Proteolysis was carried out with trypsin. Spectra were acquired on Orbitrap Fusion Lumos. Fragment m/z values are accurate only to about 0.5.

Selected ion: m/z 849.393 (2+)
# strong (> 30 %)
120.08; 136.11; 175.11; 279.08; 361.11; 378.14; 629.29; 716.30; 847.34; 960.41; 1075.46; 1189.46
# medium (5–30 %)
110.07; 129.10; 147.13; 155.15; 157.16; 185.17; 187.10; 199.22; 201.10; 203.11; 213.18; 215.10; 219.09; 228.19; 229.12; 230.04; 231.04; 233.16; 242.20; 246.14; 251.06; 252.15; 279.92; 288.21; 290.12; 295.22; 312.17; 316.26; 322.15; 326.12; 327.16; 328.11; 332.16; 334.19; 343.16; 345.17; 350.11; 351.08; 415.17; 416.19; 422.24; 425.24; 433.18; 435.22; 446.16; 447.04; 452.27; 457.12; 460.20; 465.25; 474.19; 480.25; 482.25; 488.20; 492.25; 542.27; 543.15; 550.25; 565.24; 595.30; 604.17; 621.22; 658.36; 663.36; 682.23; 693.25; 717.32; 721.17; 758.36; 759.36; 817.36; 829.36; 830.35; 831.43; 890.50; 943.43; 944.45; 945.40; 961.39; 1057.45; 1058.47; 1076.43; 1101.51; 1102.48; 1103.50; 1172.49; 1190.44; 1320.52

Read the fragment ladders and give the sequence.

Precursor neutral mass is 1696.771 Da (m/z 849.393, charge state 2+).

y series read C-terminus first; origin at water plus a proton (19.018):
y1 175.11: +156.09 = R
y2 312.17: +137.06 = H
y3 425.24: +113.07 = L/I
y4 482.25: +57.01 = G
y5 629.29: +147.04 = F
y6 716.30: +87.01 = S
y7 847.34: +131.04 = M
y8 960.41: +113.07 = L/I
y9 1075.46: +115.05 = D
y10 1189.46: +114.00 = N
y11 1320.52: +131.06 = M
Last y -> MH+ (whole peptide): 377.26 = a gap that this step does not resolve

b-ion ladder, read starting at the N-terminus, from a single proton (1.007):
b2 279.08: +278.07 = a gap, perhaps D + Y, or F + M, or M + M(+15.99)
b3 378.14: +99.06 = V

What the steps support is [278.07 Da]VMNDLMSFGLHR; they leave the rest open. L is written for L/I.

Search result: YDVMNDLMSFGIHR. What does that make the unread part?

- YD: calculated 278.090, observed 278.07
The peptide's calculated mass is 1696.770 Da.

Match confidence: 0.99
Marked peaks: Imm-H = 110.07; Imm-F = 120.08; y_1+ = 175.11; a_2+ = 251.06; b_2+ = 279.08; y_2+ = 312.17; a_3+ = 350.11; b_3+ = 378.14; y_7-H2O++ = 415.17; y_3+ = 425.24; y_4-NH3+ = 465.25; y_4+ = 482.25; y_10++ or a_5+ = 595.30; y_5+ = 629.29; y_6+ = 716.30; y_6+ iso1 = 717.32; b_6-NH3+ = 721.17; y_7-H2O+ = 829.36; y_7+ = 847.34; y_8-NH3+ = 943.43; y_8+ = 960.41; y_8+ iso1 = 961.39; y_9-H2O+ = 1057.45; y_9-NH3+ = 1058.47; y_9+ = 1075.46; y_9+ iso1 = 1076.43; y_10-NH3+ = 1172.49; y_10+ = 1189.46; y_10+ iso1 = 1190.44; y_11+ = 1320.52